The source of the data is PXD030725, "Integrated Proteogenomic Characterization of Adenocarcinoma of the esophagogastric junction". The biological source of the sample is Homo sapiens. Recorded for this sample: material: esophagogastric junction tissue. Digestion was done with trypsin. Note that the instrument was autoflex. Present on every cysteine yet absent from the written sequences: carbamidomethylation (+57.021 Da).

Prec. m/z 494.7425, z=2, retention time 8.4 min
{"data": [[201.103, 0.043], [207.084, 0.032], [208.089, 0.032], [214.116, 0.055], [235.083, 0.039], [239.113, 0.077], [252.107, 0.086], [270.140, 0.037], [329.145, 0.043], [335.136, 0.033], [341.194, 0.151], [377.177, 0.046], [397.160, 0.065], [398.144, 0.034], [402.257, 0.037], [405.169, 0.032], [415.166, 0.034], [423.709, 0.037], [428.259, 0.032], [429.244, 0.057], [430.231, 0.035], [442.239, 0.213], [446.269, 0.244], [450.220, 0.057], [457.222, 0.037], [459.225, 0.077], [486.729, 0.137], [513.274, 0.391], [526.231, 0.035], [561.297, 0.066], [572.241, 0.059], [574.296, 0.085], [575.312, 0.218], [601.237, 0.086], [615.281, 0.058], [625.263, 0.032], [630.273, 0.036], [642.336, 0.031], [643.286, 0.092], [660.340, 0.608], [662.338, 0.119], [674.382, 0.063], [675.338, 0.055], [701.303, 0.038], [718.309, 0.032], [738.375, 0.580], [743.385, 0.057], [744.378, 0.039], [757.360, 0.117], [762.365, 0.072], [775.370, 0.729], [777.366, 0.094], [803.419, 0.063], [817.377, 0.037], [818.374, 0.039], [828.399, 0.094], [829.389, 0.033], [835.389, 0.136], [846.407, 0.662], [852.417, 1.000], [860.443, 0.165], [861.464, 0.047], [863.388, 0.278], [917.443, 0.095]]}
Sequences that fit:
1) AAADFATHGK | 99%
Modifications: none
Monoisotopic mass: 987.4774 Da
Share of listed intensity explained: 42%
Backbone bonds with an ion: 7 of 9
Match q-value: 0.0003
Protein: [F-actin]-monooxygenase MICAL1 (MICAL1, Q8TDZ2)
Organism: Homo sapiens
Precursor neutral mass: 987.470 Da
Residues whose order the peaks leave open: H8-K10
Marked peaks:
214.116,b3
239.113,int(TH)
329.145,b4
341.194,y3
423.709,y8++
442.239,y4
450.220,y9-H2O++
459.225,y9++
513.274,y5
642.336,y6-H2O
660.340,y6
757.360,y7-H2O
775.370,y7
828.399,y8-H2O
829.389,y8-NH3
846.407,y8
917.443,y9
Probably co-isolated: KGEITGEVR/2 at m/z 494.77, with y5 561.297, y6 674.382, y7 803.419, y8 860.443